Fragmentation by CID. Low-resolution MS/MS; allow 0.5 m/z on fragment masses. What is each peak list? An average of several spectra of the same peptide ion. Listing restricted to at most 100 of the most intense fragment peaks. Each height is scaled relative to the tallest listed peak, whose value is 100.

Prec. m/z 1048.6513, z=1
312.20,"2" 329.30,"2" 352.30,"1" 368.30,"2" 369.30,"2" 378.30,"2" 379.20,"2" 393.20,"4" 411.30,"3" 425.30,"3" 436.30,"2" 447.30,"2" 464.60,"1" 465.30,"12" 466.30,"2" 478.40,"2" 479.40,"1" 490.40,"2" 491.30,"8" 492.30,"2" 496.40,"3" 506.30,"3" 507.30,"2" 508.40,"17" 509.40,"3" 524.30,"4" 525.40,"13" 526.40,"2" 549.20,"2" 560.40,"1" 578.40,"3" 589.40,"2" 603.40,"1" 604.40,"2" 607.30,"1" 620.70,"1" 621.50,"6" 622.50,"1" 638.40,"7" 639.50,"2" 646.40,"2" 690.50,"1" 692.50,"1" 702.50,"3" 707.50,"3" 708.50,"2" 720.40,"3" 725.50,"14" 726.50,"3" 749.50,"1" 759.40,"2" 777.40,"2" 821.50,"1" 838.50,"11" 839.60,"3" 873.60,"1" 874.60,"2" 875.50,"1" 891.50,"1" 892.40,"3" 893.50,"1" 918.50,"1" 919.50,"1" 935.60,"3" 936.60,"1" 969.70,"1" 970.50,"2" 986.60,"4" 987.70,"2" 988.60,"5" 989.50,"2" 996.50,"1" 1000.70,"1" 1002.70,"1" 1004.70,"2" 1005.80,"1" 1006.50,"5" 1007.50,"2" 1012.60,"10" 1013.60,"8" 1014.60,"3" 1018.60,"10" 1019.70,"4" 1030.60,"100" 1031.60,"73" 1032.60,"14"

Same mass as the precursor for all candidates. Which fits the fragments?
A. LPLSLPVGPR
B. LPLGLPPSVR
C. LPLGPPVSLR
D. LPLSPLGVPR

Chosen: A (LPLSLPVGPR). Count of matched b and y ions: 12 for A, 4 for B, 5 for C and 9 for D.

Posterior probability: 99%
Matched peaks:
1030.60 → parent-18
508.40 → y5-17
725.50 → y7
525.40 → y5
838.50 → y8
839.60 → y8+i
726.50 → y7+i
509.40 → y5-17+i
526.40 → y5+i